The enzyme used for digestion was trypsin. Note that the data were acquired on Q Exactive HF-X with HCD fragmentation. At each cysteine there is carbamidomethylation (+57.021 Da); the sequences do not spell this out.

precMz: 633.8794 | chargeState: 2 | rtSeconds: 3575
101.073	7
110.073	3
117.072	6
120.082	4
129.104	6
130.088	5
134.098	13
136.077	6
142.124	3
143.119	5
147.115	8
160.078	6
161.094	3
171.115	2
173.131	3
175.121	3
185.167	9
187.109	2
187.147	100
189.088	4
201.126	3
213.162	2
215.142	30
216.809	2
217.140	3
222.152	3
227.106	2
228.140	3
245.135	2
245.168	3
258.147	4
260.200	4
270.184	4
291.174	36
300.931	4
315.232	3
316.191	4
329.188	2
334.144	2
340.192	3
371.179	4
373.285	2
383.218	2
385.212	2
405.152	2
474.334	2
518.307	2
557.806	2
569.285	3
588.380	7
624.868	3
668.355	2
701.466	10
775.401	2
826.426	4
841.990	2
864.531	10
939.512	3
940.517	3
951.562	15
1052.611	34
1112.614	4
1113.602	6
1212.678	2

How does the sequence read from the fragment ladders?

The precursor appears at m/z 633.8794 with charge 2+; its neutral mass is 1265.744 Da.

The y ladder begins at 19.018 (water plus a proton) and is read from the C-terminus:
y1 147.115: +128.097 = K
y2 260.200: +113.085 = L/I
y3 373.285: +113.085 = L/I
y4 474.334: +101.049 = T
y5 588.380: +114.046 = N
y6 701.466: +113.086 = L/I
y7 864.531: +163.065 = Y
y8 951.562: +87.031 = S
y9 1052.611: +101.049 = T
Final y -> MH+: 214.14 = tentatively L/I + T, order unknown

b ions in order from the N-terminus, measured from a proton (1.007):
b2 215.142: +214.135 = tentatively L/I + T, order unknown
b3 316.191: +101.049 = T

Partial sequence: [214.135]TSYLNTLLK. L is written for L/I.

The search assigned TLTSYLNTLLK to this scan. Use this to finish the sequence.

TL accounts for the 214.135 gap (calc. 214.132).
Total: 1265.723 Da calculated, 1265.744 Da from the precursor.

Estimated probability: 99%
Labelled peaks:
129.104 → y1-H2O
130.088 → y1-NH3
136.077 → Imm-Y
147.115 → y1
161.094 → internal-TS-CO
187.147 → a2
189.088 → internal-TS
215.142 → b2
228.140 → internal-LN
260.200 → y2
316.191 → b3
329.188 → internal-LNT
373.285 → y3
385.212 → b4-H2O
474.334 → y4
588.380 → y5
624.868 → precursor-H2O++
701.466 → y6
775.401 → b7-H2O
864.531 → y7
951.562 → y8
1052.611 → y9
Further peaks fit a co-eluting peptide: VIDIM(ox)EQILSAVADAHR, charge 3, m/z 633.01; its peaks: y1 175.121, b2 213.162, y3 383.218, y5 569.285, y6 668.355, y8 826.426, y9 939.512